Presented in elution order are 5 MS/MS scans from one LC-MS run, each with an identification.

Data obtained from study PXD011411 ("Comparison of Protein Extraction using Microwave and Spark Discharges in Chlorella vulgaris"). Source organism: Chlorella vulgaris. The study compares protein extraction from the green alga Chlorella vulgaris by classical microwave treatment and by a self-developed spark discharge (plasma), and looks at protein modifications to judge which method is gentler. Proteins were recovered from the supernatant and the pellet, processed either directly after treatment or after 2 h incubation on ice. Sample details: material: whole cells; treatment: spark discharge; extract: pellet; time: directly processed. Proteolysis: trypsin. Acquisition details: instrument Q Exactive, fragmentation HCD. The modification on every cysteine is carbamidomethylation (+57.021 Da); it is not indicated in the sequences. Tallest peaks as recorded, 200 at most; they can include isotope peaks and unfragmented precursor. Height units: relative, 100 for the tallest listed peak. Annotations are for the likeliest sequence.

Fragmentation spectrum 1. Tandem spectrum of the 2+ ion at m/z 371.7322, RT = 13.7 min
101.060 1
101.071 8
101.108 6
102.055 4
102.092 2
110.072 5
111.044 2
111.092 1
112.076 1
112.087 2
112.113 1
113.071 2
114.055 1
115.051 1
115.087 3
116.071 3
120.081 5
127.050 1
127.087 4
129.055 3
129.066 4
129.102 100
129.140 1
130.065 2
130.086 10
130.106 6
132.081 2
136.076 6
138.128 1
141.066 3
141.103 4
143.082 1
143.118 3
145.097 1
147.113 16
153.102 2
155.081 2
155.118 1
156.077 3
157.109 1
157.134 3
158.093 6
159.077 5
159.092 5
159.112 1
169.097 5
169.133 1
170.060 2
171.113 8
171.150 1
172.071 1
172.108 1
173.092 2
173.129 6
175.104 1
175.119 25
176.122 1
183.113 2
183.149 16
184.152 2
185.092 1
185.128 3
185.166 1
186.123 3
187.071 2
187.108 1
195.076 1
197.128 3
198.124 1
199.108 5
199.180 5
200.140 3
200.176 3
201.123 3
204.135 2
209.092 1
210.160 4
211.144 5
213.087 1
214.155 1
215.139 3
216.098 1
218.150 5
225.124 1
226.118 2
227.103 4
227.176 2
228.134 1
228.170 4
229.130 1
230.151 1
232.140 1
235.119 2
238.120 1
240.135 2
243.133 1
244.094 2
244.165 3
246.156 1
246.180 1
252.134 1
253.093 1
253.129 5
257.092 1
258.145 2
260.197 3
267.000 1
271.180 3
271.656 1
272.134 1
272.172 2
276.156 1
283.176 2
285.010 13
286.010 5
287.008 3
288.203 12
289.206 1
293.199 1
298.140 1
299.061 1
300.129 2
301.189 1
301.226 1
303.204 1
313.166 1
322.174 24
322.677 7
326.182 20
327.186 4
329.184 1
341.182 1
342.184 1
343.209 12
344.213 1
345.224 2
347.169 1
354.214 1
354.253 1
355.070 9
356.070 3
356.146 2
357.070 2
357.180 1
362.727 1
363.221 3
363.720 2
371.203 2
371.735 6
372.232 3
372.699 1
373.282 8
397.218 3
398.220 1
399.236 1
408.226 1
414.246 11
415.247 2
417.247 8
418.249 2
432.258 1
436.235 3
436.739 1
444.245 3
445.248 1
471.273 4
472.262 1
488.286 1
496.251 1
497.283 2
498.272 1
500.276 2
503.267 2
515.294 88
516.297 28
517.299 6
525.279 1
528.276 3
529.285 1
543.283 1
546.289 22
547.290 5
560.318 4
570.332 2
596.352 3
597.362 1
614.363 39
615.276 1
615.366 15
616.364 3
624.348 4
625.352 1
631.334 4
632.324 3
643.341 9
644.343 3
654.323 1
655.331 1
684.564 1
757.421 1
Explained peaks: [(175.12, "y1"), (246.16, "y2"), (343.21, "y3"), (414.25, "y4"), (515.29, "y5"), (614.36, "y6"), (228.17, "b2"), (157.11, "y1-H2O"), (158.09, "y1-NH3"), (229.13, "y2-NH3"), (326.18, "y3-NH3"), (397.22, "y4-NH3"), (497.28, "y5-H2O"), (498.27, "y5-NH3"), (596.35, "y6-H2O"), (210.16, "b2-H2O"), (211.14, "b2-NH3"), (101.11, "a1"), (200.18, "a2"), (301.23, "a3"), (362.73, "parent-H2O++"), (363.22, "parent-NH3++"), (371.74, "parent++"), (240.14, "int(APA)"), (341.18, "int(TAPA)"), (112.09, "imm(R-NH3)"), (176.12, "y1 13C"), (327.19, "y3-NH3 13C"), (344.21, "y3 13C"), (363.72, "parent-NH3++ 13C"), (398.22, "y4-NH3 13C"), (415.25, "y4 13C"), (516.30, "y5 13C"), (517.30, "y5 13C2"), (615.37, "y6 13C"), (616.36, "y6 13C2")]
Rank 1: KVTAPAR (high)

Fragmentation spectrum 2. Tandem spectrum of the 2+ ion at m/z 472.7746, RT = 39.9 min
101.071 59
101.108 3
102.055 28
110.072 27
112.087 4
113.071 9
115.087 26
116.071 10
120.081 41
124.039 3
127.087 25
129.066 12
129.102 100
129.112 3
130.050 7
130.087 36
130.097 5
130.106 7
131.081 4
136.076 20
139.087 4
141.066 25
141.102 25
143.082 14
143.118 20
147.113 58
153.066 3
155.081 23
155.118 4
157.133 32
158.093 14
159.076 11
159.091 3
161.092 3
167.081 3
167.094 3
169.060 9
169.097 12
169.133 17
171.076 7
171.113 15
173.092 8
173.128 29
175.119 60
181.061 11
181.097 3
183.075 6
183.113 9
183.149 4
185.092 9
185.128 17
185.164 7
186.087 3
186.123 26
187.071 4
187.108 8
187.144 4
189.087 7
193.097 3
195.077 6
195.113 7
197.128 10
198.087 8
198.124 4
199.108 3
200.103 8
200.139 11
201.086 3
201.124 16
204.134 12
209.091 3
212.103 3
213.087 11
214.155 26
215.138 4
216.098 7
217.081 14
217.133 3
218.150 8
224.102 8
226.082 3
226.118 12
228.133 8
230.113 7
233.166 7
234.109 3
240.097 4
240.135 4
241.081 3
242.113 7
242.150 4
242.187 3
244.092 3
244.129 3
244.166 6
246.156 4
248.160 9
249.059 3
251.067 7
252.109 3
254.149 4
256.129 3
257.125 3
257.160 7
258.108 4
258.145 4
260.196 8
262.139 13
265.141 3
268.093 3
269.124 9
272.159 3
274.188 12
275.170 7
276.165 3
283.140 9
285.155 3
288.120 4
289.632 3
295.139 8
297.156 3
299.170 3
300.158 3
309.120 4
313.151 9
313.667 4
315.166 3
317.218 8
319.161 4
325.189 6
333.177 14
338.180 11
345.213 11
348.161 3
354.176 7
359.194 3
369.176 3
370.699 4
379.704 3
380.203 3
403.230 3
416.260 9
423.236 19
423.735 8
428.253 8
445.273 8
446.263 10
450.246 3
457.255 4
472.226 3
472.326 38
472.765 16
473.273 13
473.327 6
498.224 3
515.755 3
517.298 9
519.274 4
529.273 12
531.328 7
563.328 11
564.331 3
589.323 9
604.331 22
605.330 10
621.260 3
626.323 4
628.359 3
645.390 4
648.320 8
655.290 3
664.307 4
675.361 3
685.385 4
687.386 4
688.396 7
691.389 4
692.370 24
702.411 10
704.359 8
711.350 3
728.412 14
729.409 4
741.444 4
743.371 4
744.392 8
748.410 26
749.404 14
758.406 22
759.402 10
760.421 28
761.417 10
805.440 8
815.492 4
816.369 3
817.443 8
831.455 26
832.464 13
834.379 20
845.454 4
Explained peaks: [(147.11, "y1"), (260.20, "y2"), (317.22, "y3"), (445.27, "y4"), (645.39, "y6"), (760.42, "y7"), (831.46, "y8"), (185.13, "b2"), (300.16, "b3"), (129.10, "y1-H2O"), (130.09, "y1-NH3"), (242.19, "y2-H2O"), (428.25, "y4-NH3"), (157.13, "a2"), (272.16, "a3"), (101.07, "imm(Q)"), (101.11, "imm(K)"), (832.46, "y8 13C")]
Rank 1: IADTVQGLK (high)

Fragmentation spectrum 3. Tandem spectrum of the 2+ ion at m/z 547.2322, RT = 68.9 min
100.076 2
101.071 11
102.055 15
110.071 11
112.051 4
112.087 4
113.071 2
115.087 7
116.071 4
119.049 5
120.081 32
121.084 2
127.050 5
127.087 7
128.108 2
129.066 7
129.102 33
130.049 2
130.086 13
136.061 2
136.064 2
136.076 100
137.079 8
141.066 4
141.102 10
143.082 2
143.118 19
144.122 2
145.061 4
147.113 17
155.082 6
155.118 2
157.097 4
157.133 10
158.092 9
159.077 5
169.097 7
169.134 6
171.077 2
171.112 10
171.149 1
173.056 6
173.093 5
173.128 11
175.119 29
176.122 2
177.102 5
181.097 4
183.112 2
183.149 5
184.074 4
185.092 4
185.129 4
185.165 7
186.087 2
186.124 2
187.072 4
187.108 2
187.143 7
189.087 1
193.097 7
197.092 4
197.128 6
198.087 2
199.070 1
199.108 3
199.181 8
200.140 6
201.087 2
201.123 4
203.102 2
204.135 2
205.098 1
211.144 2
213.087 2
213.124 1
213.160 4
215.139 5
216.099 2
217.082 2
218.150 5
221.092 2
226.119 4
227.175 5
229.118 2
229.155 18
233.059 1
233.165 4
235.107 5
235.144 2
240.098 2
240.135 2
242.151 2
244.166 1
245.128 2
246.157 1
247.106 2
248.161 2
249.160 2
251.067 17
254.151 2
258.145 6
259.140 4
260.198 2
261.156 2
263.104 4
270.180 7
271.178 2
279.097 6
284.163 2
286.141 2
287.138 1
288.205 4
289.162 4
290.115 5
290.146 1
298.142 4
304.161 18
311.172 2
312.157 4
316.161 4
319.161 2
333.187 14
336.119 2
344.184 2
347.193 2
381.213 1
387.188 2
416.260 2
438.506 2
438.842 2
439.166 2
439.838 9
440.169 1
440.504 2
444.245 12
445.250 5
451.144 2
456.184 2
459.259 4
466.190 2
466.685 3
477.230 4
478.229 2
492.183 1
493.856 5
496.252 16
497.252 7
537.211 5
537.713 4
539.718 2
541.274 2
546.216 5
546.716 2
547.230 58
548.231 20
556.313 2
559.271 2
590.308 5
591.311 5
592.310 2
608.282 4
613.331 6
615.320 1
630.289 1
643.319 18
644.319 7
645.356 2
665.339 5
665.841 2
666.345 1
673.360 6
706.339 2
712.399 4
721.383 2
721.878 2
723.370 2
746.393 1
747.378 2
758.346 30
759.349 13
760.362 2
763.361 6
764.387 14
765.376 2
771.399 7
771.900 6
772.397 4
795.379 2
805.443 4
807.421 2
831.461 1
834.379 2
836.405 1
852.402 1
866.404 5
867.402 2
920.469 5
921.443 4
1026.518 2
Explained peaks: [(175.12, "y1"), (333.19, "y3"), (496.25, "y4"), (643.32, "y5"), (758.35, "y6"), (173.06, "b2"), (336.12, "b3"), (451.14, "b4"), (158.09, "y1-NH3"), (259.14, "y2-NH3"), (316.16, "y3-NH3"), (145.06, "a2"), (547.23, "parent++"), (112.09, "imm(R-NH3)"), (120.08, "imm(F)"), (136.08, "imm(Y)"), (121.08, "imm(F) 13C"), (137.08, "imm(Y) 13C"), (176.12, "y1 13C"), (497.25, "y4 13C"), (644.32, "y5 13C"), (759.35, "y6 13C")]
Rank 1: DGYDFYGTR (high)

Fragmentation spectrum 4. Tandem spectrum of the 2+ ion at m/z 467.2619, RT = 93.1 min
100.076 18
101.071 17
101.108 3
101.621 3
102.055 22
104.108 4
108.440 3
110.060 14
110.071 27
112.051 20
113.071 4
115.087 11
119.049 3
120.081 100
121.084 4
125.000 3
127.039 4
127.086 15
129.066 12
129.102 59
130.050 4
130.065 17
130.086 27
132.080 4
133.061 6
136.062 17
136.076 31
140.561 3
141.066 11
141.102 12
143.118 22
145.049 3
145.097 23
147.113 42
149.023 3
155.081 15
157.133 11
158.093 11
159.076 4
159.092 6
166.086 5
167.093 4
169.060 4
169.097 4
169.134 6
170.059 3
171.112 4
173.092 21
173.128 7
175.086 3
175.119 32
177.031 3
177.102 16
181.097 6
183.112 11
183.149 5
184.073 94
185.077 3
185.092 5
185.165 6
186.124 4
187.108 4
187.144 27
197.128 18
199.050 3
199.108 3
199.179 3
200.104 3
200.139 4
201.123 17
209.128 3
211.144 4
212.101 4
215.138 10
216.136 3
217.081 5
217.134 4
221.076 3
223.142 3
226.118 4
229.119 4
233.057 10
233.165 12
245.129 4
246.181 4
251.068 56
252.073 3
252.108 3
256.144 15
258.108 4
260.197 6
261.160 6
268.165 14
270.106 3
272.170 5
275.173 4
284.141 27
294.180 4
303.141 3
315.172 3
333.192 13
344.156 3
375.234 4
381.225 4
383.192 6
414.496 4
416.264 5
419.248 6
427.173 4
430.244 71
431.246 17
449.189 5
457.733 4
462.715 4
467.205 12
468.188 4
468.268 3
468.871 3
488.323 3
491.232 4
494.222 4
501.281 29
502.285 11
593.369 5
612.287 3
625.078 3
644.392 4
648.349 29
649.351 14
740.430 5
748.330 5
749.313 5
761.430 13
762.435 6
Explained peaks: [(147.11, "y1"), (333.19, "y2"), (430.24, "y3"), (501.28, "y4"), (648.35, "y5"), (761.43, "y6"), (381.23, "y6++"), (173.09, "b2"), (129.10, "y1-H2O"), (130.09, "y1-NH3"), (155.08, "b2-H2O"), (268.17, "b3-H2O"), (145.10, "a2"), (101.11, "imm(K)"), (120.08, "imm(F)"), (159.09, "imm(W)"), (121.08, "imm(F) 13C"), (431.25, "y3 13C"), (502.29, "y4 13C"), (649.35, "y5 13C"), (762.44, "y6 13C")]
Rank 1: ATLFAPWK (high)

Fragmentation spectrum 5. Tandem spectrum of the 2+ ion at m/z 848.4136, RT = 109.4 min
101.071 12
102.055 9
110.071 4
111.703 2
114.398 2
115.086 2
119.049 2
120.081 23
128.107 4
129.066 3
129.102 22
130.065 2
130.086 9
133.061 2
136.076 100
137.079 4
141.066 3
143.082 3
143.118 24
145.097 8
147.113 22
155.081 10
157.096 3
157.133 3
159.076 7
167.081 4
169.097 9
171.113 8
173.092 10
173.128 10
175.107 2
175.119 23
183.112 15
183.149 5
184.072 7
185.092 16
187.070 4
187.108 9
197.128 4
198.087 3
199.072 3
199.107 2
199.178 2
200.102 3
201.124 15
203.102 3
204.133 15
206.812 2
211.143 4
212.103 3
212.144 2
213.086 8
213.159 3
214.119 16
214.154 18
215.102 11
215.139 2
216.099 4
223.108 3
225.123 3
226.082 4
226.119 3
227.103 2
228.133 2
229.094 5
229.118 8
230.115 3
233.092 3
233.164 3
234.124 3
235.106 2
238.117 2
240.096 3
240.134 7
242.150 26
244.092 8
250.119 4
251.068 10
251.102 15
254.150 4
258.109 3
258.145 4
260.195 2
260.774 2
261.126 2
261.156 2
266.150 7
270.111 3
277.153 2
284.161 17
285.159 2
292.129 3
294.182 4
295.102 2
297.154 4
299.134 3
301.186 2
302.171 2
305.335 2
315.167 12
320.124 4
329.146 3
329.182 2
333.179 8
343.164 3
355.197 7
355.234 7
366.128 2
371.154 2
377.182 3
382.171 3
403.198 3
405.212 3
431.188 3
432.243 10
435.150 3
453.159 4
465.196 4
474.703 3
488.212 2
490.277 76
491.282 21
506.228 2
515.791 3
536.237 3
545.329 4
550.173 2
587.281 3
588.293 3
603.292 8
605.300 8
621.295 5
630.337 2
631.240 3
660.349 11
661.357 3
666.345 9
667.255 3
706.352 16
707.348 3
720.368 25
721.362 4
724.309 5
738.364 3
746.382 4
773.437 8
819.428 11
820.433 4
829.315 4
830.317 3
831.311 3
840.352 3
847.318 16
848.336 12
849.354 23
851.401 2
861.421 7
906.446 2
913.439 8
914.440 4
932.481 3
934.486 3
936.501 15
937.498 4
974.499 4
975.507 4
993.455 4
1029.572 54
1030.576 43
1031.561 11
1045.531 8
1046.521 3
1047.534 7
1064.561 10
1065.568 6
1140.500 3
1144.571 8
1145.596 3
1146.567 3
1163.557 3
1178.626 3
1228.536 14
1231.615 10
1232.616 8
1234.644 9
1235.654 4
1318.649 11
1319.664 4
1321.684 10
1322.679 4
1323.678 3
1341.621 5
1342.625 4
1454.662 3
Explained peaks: [(175.12, "y1"), (490.28, "y4"), (605.30, "y5"), (706.35, "y6"), (819.43, "y7"), (1029.57, "y9"), (1231.62, "y11"), (1318.65, "y12"), (215.10, "b2"), (465.20, "b4"), (667.26, "b6"), (587.28, "y5-H2O"), (187.11, "a2"), (366.13, "int(DYS)"), (431.19, "int(DPAF)"), (453.16, "int(DYSS)"), (120.08, "imm(F)"), (136.08, "imm(Y)"), (137.08, "imm(Y) 13C"), (491.28, "y4 13C"), (820.43, "y7 13C"), (1030.58, "y9 13C"), (1232.62, "y11 13C"), (1319.66, "y12 13C")]
Rank 1: VDYSSDPLLTDPAFR (very high)
Another precursor seems to contribute: VTTASGLQYIDLVEGK, charge 2, m/z 847.45; its peaks: y1 147.11, b2 201.12, y2 204.13, b3 302.17, y3 333.18, y4 432.24, y5 545.33, y7 773.44, y8 936.50, y9 1064.56